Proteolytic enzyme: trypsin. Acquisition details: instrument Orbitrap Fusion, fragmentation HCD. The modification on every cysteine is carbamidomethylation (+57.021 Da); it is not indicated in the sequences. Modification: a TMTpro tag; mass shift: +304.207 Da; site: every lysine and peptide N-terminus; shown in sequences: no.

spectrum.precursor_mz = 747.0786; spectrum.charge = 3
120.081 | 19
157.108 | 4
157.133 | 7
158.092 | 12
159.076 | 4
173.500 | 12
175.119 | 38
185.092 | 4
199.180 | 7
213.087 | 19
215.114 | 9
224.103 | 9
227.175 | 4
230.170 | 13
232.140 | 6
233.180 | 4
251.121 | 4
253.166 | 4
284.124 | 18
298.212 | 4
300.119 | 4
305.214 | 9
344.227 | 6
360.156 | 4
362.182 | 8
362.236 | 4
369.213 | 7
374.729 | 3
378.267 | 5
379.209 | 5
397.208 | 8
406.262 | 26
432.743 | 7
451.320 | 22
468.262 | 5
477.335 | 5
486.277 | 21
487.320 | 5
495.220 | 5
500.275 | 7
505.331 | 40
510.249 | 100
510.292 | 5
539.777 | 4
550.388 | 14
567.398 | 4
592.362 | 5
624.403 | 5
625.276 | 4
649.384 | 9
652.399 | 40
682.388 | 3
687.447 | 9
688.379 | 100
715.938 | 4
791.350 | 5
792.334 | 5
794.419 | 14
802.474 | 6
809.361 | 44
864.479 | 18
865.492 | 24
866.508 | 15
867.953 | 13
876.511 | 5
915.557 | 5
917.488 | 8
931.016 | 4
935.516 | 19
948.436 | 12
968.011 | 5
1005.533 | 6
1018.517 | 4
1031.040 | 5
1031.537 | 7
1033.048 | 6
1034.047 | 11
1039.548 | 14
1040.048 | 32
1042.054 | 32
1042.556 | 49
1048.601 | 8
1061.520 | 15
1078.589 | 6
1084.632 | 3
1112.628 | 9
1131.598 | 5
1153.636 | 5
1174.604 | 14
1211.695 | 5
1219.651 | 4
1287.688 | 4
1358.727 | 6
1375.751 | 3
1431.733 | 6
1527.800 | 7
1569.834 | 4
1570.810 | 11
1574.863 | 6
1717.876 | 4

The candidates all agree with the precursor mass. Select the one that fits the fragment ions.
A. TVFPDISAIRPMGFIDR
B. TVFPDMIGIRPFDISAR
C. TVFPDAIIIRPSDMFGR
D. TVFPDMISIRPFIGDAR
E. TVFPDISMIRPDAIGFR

Candidate C. b and y ions matched: 11 for A, 11 for B, 21 for C, 11 for D and 13 for E.

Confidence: secure
Fragment annotation: 510.249: y4 | 688.379: y12^2 | 809.361: y7 | 505.331: b2 | 652.399: b3 | 175.119: y1 | 406.262: b1 | 865.492: b13^2 | 935.516: b6 | 120.081: imm. F | 213.087: internal PD | 284.124: internal PDA | 864.479: b5 | 1061.520: y9-NH3 | 1174.604: y10-NH3 | 794.419: y14^2 | 867.953: y15^2 | 158.092: y1-NH3 | 948.436: y8-NH3 | 1570.810: y14-NH3 | 305.214: whole tag | 215.114: y2-NH3 | 397.208: internal PDAI | 1048.601: b7 | 917.488: y16^2 | 362.182: y3-NH3 | 199.180: internal II-CO | 232.140: y2 | 1358.727: y12-NH3 | 624.403: a3 | 792.334: y7-NH3 | 510.292: internal PDAII | 791.350: y7-H2O | 379.209: y3 | 477.335: a2 | 487.320: b2-H2O | 378.267: a1 | 715.938: b10^2 | 360.156: internal FPD | 1569.834: y14-H2O | 625.276: y5 | 157.108: y1-H2O | 298.212: internal AII | 1287.688: y11-NH3 | 300.119: internal PSD | 931.016: b14^2 | 227.175: internal II | 1717.876: y15-NH3 | 539.777: y9^2 | 185.092: internal PS | 1375.751: y12